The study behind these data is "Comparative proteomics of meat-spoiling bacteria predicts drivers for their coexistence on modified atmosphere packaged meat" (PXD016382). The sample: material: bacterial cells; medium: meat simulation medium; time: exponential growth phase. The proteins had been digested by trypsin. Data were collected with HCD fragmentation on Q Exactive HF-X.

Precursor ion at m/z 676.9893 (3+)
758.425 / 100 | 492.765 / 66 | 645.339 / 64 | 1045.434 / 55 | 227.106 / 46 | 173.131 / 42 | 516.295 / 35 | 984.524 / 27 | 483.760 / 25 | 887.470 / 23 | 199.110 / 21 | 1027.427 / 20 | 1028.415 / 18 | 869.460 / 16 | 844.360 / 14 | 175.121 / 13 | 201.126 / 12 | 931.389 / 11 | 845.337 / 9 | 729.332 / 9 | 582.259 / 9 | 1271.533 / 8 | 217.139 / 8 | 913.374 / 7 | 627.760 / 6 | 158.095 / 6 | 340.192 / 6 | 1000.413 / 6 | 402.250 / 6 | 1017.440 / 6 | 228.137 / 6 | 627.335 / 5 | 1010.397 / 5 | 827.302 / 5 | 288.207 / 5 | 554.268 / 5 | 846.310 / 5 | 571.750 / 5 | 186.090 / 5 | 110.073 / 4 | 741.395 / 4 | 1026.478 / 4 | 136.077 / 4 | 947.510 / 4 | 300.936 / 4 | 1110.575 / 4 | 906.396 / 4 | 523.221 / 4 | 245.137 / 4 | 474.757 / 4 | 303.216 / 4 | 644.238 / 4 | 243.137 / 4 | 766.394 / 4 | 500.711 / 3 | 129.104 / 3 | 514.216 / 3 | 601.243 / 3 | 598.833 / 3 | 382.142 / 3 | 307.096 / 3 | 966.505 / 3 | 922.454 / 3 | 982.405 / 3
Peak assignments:
110.07	imm(H)
158.10	y1-NH3
173.13	a2
175.12	y1
199.11	PE-CO internal
201.13	b2
227.11	PE internal
228.14	NL internal
243.14	IE internal
288.21	y2
340.19	PEL internal
382.14	EDH internal
402.25	y3
483.76	y8-H2O(2+)
492.77	y8(2+)
514.22	b9-H2O(2+)
516.30	y4
523.22	b9(2+)
554.27	a5
571.75	b10(2+)
582.26	b5
627.34	y5-H2O
627.76	b11-NH3(2+)
645.34	y5
729.33	b6
741.40	y6-NH3
758.43	y6
844.36	b7
869.46	y7-H2O
887.47	y7
913.37	b8-H2O
931.39	b8
966.51	y8-H2O
984.52	y8
1017.44	a9
1027.43	b9-H2O
1028.42	b9-NH3
1045.43	b9
1271.53	b11
Proposed peptide: SIEDHFDSNPELENNLR
P(correct): 99%
Modified residues: none
Error: +13.6 ppm
Intensity explained: 87%
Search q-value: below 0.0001
Stretches of unproven order: S1-I2, E3-H5